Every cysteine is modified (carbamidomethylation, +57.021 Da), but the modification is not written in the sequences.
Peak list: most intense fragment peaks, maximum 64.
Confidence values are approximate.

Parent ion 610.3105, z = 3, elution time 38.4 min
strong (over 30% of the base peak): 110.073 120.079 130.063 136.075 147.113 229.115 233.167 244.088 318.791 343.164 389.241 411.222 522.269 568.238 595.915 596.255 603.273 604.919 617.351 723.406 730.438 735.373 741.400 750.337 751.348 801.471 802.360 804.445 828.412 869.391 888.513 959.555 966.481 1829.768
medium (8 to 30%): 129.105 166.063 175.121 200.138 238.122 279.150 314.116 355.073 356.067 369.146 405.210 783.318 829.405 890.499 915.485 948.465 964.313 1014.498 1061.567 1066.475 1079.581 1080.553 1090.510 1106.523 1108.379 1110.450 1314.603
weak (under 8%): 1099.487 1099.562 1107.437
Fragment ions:
* 120.08 = imm(F)
* 136.08 = imm(Y)
* 147.11 = y(1)+
* 200.14 = a(2)+
* 343.16 = b(3)+
* 411.22 = y(3)+
* 603.27 = b(5)+
* 723.41 = y(6)+
* 735.37 = y(12)-NH3++
* 750.34 = b(6)+
* 948.47 = y(8)-H2O+
* 966.48 = y(8)+
* 1061.57 = y(9)-H2O+
* 1079.58 = y(9)+
* 1106.52 = b(9)+
Candidates:
  VQDPYFLDQIAQTYK - confident, 99%
PTMs: none; Molecular formula: C85H125N19O26; Error: +2.9 ppm; Matched intensity: 28%; Organism: Actinidia chinensis

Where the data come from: The material is from Actinidia chinensis. Sample details: material: extracellular vesicles from pollen; treatment: germinated pollen; medium: germination medium (10% sucrose, boric acid, calcium nitrate). The proteins underwent trypsin digestion. MS instrument: TripleTOF 6600.